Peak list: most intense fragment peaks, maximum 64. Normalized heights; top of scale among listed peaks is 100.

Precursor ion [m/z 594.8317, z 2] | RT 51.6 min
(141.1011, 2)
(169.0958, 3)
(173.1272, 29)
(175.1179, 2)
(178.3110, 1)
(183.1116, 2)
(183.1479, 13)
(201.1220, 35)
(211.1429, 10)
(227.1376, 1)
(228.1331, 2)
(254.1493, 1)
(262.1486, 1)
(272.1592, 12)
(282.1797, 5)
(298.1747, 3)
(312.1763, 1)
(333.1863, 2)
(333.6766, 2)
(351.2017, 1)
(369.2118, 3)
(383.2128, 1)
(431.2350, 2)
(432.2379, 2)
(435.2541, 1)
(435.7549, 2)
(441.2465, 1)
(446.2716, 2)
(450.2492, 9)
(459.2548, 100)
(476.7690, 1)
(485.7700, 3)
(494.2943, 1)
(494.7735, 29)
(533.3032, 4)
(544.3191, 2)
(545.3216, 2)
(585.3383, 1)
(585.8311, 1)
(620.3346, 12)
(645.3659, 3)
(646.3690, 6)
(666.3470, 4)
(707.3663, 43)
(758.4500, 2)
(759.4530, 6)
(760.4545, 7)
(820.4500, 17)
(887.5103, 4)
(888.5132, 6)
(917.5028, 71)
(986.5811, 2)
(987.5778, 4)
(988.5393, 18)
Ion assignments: 175.1179 = y1 +R, 262.1486 = y2 +S, 333.1863 = y3 +A, 446.2716 = y4 +L, 533.3032 = y5 +S, 620.3346 = y6 +S, 707.3663 = y7 +S, 820.4500 = y8 +L, 917.5028 = y9 +P, 459.2548 = y9^2, 988.5393 = y10 +A, 494.7735 = y10^2, 201.1220 = b2 +SL, 272.1592 = b3 +A, 369.2118 = b4 +P, 450.2492 = y9-18^2, 485.7700 = y10-18^2, 183.1116 = b2-18, 254.1493 = b3-18, 351.2017 = b4-18, 173.1272 = a2, 585.8311 = p-18^2, 141.1011 = internal AP-28, 169.0958 = internal AP, 183.1479 = internal PL-28, 211.1429 = internal PL, 282.1797 = internal LAP, 298.1747 = internal PLS
Top hit: SLAPLSSSLASR 0.99
Precursor error: -1.8 ppm
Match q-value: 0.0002

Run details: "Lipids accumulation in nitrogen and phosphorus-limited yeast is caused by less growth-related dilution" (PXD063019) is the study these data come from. The study's record names Yarrowia lipolytica and Rhodotorula toruloides. Sample conditions: strain: IFO0880; material: cells; method: label-free data-dependent acquisition, Orbitrap Fusion Lumos. Proteolysis: trypsin. Precursors were fragmented using HCD.